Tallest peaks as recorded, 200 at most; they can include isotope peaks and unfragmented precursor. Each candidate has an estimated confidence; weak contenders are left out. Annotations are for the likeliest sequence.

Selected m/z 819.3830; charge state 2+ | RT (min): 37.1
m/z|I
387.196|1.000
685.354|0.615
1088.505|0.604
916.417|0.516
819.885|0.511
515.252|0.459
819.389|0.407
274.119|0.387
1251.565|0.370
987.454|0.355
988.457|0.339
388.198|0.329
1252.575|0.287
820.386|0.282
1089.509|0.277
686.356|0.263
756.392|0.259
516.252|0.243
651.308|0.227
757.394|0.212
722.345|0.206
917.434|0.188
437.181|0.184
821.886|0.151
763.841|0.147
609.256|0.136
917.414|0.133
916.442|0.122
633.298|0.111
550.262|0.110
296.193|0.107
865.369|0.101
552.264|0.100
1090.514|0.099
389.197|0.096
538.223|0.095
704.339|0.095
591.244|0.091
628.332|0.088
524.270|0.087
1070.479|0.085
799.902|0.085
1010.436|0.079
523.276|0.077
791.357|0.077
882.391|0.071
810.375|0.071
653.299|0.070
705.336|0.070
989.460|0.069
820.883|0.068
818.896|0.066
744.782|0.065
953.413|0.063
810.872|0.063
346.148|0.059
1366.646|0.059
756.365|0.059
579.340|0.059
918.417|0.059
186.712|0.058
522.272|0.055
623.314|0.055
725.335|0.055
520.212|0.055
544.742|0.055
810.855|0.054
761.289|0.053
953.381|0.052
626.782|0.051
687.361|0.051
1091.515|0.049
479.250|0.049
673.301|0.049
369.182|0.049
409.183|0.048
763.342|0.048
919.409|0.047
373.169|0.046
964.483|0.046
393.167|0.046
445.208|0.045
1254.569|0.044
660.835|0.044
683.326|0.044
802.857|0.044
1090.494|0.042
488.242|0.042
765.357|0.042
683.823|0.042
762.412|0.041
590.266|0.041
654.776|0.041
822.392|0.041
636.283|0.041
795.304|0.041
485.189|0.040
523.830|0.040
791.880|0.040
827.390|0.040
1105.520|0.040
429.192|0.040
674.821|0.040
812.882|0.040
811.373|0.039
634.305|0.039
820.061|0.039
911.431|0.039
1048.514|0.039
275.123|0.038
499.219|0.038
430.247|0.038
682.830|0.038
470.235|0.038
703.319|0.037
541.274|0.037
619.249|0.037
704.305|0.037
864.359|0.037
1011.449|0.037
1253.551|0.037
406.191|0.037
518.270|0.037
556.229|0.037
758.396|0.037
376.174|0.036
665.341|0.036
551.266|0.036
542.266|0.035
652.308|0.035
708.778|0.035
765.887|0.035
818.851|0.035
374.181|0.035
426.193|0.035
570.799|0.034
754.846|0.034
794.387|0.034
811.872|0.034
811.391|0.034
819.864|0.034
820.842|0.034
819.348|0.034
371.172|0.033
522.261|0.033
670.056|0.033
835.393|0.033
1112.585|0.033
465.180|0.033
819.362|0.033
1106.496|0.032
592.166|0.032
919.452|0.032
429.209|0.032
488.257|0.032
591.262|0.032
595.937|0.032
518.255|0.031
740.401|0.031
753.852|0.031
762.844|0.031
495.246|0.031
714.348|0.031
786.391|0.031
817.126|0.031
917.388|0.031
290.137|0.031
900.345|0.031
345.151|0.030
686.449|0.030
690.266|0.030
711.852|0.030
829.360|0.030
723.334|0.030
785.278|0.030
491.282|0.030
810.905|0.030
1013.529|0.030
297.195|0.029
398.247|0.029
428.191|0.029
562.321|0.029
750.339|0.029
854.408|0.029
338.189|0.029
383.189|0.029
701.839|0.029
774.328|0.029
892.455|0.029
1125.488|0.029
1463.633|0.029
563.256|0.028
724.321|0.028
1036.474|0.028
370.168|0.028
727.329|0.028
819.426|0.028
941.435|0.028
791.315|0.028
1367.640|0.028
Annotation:
* 387.196 = y3 +PDR
* 515.252 = y4 +Q
* 628.332 = y5 +I
* 685.354 = y6 +G
* 756.392 = y7 +A
* 916.417 = y8 +C(+57.02)
* 987.454 = y9 +A
* 1088.505 = y10 +T
* 682.830 = y12^2+ +LY
* 762.844 = y13^2+ +C(+57.02)
* 274.119 = b2 +LC(+57.02)
* 550.262 = b4 +LY
* 651.308 = b5 +T
* 722.345 = b6 +A
* 882.391 = b7 +C(+57.02)
* 953.413 = b8 +A
* 1010.436 = b9 +G
* 1251.565 = b11 +IQ
* 1463.633 = b13 +PD
* 369.182 = y3-18
* 370.168 = y3-17
* 1070.479 = y10-18
* 633.298 = b5-18
* 704.339 = b6-18
* 864.359 = b7-18
* 1105.520 = b10-18
* 522.272 = a4
* 623.314 = a5
* 810.375 = p-18^2+
* 437.181 = internal-C(+57.02)LY
* 538.223 = internal-C(+57.02)LYT
* 275.123 = b2 isotope
* 388.198 = y3 isotope
* 516.252 = y4 isotope
* 551.266 = b4 isotope
* 634.305 = b5-18 isotope
* 652.308 = b5 isotope
* 683.326 = y12^2+ isotope
* 683.823 = y12^2+ 2nd isotope
* 686.356 = y6 isotope
* 687.361 = y6 2nd isotope
* 705.336 = b6-18 isotope
* 757.394 = y7 isotope
* 758.396 = y7 2nd isotope
* 763.342 = y13^2+ isotope
* 810.872 = p-18^2+ isotope
* 811.373 = p-18^2+ 2nd isotope
* 811.872 = p-18^2+ 3rd isotope
* 917.414 = y8 isotope
* 918.417 = y8 2nd isotope
* 988.457 = y9 isotope
* 989.460 = y9 2nd isotope
* 1089.509 = y10 isotope
* 1090.514 = y10 2nd isotope
* 1091.515 = y10 3rd isotope
* 1252.575 = b11 isotope
Match: LC(+57.02)LYTAC(+57.02)AGIQPDR
How sure: confident, 99%
Other contenders: none
PTMs: carbamidomethylation on C2 and carbamidomethylation on C7 | Explained intensity: 55% | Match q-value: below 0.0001 | Residues whose order the peaks leave open: L3-Y4, P12-D13

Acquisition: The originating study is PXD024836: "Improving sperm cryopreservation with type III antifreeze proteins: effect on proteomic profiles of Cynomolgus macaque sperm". Experimental condition: organism: Macaca fascicularis; material: sperm. Enzyme: trypsin. Spectra from timsTOF Pro.